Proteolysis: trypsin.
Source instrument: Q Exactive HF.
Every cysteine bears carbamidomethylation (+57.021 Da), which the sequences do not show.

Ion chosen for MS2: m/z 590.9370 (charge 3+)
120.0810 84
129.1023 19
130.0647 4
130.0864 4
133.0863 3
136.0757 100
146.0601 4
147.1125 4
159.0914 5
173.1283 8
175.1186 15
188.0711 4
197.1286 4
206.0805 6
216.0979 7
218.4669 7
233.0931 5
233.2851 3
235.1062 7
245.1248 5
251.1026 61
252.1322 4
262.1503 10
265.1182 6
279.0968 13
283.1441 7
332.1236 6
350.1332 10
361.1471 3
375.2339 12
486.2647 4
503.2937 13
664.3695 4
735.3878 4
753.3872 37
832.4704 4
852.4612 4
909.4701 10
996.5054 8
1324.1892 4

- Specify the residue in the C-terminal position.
  Arginine (R).

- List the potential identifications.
  DYFSDFSGVYSQISR [0.99]

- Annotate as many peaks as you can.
  120.08 imm. F, 136.08 imm. Y, 175.12 y1, 216.10 int SQ, 235.11 int FS, 245.12 y2-NH3, 251.10 a2, 262.15 y2, 279.10 b2, 332.12 int FSD-H2O, 350.13 int FSD, 375.23 y3, 486.26 y4-NH3, 503.29 y4, 753.39 y6, 852.46 y7, 909.47 y8, 996.51 y9

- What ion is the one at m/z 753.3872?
  m/z 753.3872 corresponds to y6, i.e. the last 6 residues (YSQISR), charge 1+.

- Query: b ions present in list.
  b2.

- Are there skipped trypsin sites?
  No missed cleavages.

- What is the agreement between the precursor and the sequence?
  Theoretical m/z 590.9372; mass error -0.3 ppm.